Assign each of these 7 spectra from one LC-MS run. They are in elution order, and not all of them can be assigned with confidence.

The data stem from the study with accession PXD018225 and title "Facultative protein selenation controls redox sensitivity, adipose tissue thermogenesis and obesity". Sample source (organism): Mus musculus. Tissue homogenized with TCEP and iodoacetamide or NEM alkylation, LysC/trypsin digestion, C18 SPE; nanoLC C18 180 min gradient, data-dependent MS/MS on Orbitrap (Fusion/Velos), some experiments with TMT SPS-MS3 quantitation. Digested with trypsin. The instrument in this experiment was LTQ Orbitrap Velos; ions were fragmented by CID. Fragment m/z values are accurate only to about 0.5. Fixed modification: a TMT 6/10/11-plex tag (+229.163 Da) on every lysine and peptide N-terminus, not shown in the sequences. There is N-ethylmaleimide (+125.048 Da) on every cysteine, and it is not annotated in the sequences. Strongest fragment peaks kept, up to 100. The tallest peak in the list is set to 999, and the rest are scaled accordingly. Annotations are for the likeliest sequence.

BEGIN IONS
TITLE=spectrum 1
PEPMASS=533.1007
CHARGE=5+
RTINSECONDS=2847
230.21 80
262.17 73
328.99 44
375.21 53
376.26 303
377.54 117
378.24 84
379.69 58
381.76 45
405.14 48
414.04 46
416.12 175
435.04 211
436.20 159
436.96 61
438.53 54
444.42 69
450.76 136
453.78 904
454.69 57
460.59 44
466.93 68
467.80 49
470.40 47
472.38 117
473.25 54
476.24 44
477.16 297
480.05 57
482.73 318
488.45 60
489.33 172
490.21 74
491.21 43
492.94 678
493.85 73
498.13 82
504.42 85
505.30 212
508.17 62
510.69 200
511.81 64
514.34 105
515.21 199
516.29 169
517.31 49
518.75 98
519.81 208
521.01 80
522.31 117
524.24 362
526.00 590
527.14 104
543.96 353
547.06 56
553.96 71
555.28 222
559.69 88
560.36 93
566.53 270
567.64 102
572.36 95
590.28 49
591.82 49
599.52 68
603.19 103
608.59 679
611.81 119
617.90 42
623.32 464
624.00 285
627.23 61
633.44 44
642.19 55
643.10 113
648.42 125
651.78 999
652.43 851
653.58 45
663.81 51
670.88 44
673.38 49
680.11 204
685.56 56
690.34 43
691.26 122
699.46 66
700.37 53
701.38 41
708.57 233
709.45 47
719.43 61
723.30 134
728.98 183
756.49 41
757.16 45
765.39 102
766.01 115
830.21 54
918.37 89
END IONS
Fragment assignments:
376.26 → y1
477.16 → y2
590.28 → y3
543.96 → y7^2
608.59 → y8^2
651.78 → y9^2
708.57 → y10^2
765.39 → y11^2
492.94 → b7^2
566.53 → b8^2
623.32 → b9^2
680.11 → b10^2
572.36 → y3-18
Candidate: HGGNYLLFNLSEQRPDITK at M+1
Conf.: secure, 99%
Other candidates: none found
PTMs: only the fixed ones | Bonds covered: 9 of 18 | Measured neutral mass: 2660.467 Da (M+1 peak)

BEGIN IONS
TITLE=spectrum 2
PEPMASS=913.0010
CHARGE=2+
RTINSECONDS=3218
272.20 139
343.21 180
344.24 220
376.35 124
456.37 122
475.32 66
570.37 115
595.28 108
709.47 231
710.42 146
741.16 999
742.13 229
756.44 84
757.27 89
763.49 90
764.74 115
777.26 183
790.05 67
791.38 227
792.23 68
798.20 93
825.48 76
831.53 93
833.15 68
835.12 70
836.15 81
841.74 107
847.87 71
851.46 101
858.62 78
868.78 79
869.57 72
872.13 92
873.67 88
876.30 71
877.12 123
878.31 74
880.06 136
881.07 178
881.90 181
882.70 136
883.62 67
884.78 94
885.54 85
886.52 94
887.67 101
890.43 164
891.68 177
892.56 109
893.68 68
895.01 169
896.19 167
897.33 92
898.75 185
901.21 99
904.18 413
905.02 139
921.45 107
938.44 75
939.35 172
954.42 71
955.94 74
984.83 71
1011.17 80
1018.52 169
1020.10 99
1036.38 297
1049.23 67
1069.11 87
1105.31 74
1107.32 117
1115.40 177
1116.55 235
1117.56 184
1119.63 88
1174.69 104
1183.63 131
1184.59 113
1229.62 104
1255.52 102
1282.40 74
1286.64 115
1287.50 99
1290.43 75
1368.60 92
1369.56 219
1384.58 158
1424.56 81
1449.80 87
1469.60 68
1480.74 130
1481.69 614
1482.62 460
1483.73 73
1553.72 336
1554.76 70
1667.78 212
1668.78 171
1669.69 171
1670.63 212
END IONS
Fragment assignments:
272.20 → y2
595.28 → y5
938.44 → y8
1183.63 → y10
1368.60 → y12
1481.69 → y13
741.16 → y13^2
343.21 → b1
456.37 → b2
570.37 → b3
886.52 → b6
1116.55 → b8
1229.62 → b9
1286.64 → b10
825.48 → b13^2
921.45 → y8-17
858.62 → a6
1117.56 → b8+i
1184.59 → y10+i
1287.50 → b10+i
1482.62 → y13+i
Candidate: LINANMMVLGHEPR at M+1
Conf.: probable, 90%
Other candidates: LINAN(deam)MMVLGHEPR - outside chance, 5%
Deamidation and a 13C precursor both add about 1 Da.
PTMs: only the fixed ones | Bonds covered: 10 of 13 | Measured neutral mass: 1823.987 Da (M+1 peak)

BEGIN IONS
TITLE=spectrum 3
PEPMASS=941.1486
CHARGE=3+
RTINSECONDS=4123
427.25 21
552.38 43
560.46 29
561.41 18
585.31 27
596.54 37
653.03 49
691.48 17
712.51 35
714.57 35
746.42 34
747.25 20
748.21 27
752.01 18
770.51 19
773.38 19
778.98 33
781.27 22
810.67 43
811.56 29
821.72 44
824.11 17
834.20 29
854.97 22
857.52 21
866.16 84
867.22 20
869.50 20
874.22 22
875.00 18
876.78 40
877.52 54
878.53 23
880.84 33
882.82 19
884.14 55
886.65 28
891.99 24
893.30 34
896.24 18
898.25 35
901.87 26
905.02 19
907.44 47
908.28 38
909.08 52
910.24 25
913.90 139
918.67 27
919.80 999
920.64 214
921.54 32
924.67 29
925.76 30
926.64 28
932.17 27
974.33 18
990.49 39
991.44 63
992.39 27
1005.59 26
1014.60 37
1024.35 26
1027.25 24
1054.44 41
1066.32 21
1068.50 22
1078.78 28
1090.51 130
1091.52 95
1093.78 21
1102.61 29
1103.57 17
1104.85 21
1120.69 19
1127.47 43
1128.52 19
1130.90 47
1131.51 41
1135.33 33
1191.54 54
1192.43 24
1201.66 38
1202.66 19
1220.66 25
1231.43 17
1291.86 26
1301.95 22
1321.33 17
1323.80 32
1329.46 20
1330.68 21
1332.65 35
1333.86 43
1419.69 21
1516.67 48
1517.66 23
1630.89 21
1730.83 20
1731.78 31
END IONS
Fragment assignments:
552.38 → y4
907.44 → y7
1054.44 → y8
1191.54 → y9
1419.69 → y11
1730.83 → y14
866.16 → y14^2
585.31 → b4
877.52 → b6
991.44 → b7
1090.51 → b8
1516.67 → b12
1014.60 → b16^2
1323.80 → b21^2
878.53 → b6+i
992.39 → b7+i
1091.52 → b8+i
1192.43 → y9+i
1517.66 → b12+i
Candidate: IQGGYENVPTIDIHM(ox)NQITFER at M+1
Conf.: secure, 99%
Other candidates: none found
PTMs: oxidation on M15 | Bonds covered: 12 of 21 | Measured neutral mass: 2820.424 Da (M+1 peak)

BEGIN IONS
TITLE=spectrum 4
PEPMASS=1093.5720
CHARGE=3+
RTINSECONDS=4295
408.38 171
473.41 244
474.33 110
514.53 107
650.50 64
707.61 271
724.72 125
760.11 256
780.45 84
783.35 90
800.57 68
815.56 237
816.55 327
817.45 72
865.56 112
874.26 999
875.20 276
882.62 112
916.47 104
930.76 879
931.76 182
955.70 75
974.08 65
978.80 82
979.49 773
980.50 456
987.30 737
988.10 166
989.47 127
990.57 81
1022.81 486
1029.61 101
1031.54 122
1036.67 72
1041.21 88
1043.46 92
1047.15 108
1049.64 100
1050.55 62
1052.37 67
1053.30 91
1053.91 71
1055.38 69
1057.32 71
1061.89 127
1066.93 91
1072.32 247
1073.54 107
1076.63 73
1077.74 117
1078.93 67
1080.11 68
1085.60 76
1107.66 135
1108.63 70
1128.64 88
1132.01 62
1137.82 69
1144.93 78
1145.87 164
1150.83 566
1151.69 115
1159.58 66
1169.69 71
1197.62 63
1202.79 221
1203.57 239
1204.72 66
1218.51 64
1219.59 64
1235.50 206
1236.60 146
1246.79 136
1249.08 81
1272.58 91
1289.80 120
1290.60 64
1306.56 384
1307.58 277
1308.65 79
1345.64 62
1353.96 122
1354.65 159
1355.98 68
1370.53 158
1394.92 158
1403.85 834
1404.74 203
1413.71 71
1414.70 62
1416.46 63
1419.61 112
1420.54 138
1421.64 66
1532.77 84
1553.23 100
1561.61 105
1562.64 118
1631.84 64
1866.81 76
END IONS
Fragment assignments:
473.41 → y2
874.26 → y6
989.47 → y7
1047.15 → y16^2
979.49 → y22^3
815.56 → b3
408.38 → b3^2
514.53 → b5^2
1128.64 → b6
1413.71 → b9
707.61 → b9^2
800.57 → b11^2
1053.30 → b14^2
1202.79 → b17^2
1353.96 → b20^2
1085.60 → y8-17
987.30 → b13-18^2
1289.80 → y21^2 or b19^2
875.20 → y6+i
1414.70 → b9+i
Candidate: IKDPDTGLDGEYCNALDSSQVPK at M+1
Conf.: uncertain, 55%
Other candidates: IKDPDTGLDGEYCN(deam)ALDSSQVPK - uncertain, 45%
Deamidation and a 13C precursor both add about 1 Da.
Measured neutral mass: 3277.694 Da (M+1 peak)

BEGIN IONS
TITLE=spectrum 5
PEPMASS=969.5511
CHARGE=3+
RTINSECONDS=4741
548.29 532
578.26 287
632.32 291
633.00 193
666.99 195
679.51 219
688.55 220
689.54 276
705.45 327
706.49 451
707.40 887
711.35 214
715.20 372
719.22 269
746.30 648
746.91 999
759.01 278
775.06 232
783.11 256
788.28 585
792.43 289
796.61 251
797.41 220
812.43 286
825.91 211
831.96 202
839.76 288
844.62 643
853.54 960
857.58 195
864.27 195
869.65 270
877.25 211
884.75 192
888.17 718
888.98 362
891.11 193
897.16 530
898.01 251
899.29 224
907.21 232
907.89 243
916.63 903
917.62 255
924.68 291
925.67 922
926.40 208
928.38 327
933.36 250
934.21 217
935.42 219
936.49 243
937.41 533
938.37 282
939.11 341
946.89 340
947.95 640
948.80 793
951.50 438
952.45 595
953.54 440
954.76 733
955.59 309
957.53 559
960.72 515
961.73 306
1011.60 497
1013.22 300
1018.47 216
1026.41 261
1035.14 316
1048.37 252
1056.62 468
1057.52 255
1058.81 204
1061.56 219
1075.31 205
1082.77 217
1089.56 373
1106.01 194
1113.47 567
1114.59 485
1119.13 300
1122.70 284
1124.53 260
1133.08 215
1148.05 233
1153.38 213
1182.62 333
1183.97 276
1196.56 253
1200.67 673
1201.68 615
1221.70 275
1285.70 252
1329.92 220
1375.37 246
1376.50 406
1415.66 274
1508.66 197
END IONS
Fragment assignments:
548.29 → y3
711.35 → y4
812.43 → y5
1056.62 → y7
1113.47 → y8
1200.67 → y9
947.95 → y15^2
1119.13 → y19^2
1011.60 → b8
746.91 → b12^2
897.16 → b15^2
925.67 → b16^2
632.32 → b10^2 or y15^3
853.54 → b6 or b14^2
1057.52 → y7+i
1114.59 → y8+i
1201.68 → y9+i
Candidate: RALVAIGTHDLDTLSGPFTYTAK at M+1
Conf.: secure, 99%
Other candidates: none found
PTMs: only the fixed ones | Bonds covered: 9 of 22 | Measured neutral mass: 2905.631 Da (M+1 peak)

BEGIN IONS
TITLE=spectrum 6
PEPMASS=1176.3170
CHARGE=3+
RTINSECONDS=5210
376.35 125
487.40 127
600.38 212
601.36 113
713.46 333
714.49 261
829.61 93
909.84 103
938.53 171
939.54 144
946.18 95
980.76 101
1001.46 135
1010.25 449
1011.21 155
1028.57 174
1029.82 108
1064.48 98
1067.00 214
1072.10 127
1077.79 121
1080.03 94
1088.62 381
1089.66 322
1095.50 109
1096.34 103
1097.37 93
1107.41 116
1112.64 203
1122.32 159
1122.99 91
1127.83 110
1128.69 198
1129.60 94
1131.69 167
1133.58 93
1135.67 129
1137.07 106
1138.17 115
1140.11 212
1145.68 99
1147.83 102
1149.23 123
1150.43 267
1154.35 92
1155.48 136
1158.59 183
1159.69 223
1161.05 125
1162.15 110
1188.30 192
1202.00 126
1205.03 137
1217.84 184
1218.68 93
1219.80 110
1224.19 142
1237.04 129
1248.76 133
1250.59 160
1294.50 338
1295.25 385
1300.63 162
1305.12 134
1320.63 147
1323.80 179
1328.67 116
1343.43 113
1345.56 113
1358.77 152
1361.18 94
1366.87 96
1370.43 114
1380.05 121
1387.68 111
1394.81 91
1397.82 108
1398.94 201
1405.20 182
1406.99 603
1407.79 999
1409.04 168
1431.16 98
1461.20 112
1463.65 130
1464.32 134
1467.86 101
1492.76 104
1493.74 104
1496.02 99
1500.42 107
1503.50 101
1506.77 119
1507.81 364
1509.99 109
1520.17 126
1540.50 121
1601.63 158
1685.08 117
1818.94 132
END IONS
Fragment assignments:
376.35 → y1
1088.62 → y5
1492.76 → y8
1010.25 → y13^2
1188.30 → y16^2
1294.50 → y18^2
1406.99 → y21^2
600.38 → b4
713.46 → b5
938.53 → b8
1506.77 → b13
1328.67 → y7-17
1145.68 → b20-18^2
1387.68 → b24-18^2
1089.66 → y5+i
1493.74 → y8+i
Candidate: VSAILPGAPDNELPSNEVFQEPEEKK at M+2
Conf.: uncertain, 45%
Other candidates: VSAILPGAPDN(deam)ELPSNEVFQEPEEKK at M+1 - outside chance, 20%; VSAILPGAPDNELPSN(deam)EVFQEPEEKK at M+1 - outside chance, 20%
Deamidation and a 13C precursor both add about 1 Da.
Measured neutral mass: 3525.929 Da (M+2 peak)

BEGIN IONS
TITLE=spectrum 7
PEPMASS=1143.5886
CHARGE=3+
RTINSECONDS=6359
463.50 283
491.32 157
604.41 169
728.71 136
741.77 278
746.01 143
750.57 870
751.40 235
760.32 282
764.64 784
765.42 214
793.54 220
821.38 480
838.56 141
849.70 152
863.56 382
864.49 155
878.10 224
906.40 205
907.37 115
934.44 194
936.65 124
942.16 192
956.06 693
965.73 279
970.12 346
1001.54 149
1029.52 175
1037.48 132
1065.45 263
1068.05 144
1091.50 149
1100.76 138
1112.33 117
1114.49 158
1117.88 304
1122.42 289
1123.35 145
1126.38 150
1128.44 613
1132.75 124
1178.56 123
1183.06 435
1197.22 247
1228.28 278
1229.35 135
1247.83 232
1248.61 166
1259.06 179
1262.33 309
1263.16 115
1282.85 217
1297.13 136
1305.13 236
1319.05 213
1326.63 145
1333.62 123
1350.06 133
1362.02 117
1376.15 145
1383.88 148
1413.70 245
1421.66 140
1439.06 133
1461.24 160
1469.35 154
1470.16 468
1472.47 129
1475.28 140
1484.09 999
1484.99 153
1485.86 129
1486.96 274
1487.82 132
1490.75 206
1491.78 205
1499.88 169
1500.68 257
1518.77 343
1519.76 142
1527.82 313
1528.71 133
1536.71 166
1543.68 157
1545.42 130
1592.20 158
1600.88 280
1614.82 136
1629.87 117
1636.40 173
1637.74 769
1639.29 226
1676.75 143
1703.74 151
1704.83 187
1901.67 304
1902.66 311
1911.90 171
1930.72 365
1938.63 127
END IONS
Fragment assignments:
491.32 → y2
764.64 → y5
821.38 → y6
934.44 → y7
1065.45 → y8
1178.56 → y9
1421.66 → y12
1518.77 → y13
760.32 → y13^2
1703.74 → y15
965.73 → y17^2
1486.96 → y25^2
1543.68 → y26^2
604.41 → b3
838.56 → b5
1001.54 → b6
1114.49 → b7
1499.88 → b10
750.57 → b10^2
863.56 → b12^2
956.06 → b14^2
1126.38 → b18^2
1183.06 → b19^2
1305.13 → b21^2
1333.62 → b22^2
1362.02 → b23^2
1470.16 → b25^2
1519.76 → y13+i
1704.83 → y15+i
Candidate: NIFSFYLNRDPEGQPGGELMLGGTDS(fo)K
Conf.: uncertain, 45%
Other candidates: NIFSFYLNRDPEGQPGGELMLGGT(fo)DSK - uncertain, 45%
Localization is not certain.
Measured neutral mass: 3427.744 Da